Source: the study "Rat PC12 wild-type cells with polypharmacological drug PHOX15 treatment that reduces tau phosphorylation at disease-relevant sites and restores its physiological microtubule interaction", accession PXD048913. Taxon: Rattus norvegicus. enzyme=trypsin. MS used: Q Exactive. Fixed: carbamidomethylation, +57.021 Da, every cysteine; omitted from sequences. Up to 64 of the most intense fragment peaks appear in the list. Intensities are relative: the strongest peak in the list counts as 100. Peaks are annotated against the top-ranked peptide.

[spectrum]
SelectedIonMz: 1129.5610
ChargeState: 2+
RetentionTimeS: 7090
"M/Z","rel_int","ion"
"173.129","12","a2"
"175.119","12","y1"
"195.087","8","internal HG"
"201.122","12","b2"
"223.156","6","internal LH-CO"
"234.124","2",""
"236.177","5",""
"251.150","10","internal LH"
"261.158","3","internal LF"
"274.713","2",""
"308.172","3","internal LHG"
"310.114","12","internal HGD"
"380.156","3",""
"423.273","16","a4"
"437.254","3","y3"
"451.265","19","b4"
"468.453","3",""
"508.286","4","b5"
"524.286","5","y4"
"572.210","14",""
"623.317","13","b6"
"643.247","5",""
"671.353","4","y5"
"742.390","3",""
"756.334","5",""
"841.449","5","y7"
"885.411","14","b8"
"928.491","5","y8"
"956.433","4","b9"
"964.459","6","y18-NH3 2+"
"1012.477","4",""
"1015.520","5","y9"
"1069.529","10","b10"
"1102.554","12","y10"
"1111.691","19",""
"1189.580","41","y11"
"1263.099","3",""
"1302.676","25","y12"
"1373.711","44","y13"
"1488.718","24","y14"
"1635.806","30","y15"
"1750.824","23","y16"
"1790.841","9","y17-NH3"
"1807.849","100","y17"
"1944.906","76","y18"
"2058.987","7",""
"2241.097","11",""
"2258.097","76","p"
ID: SLLHGDFDALSSSSGLFSYVR
Reliability: 99%
Mods: none
Monoisotopic mass: 2257.1015 Da
Precursor mass error: +2.6 ppm
Intensity explained: 88%
Cleavages seen: 17 of 20
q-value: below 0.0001
Taxon: Rattus norvegicus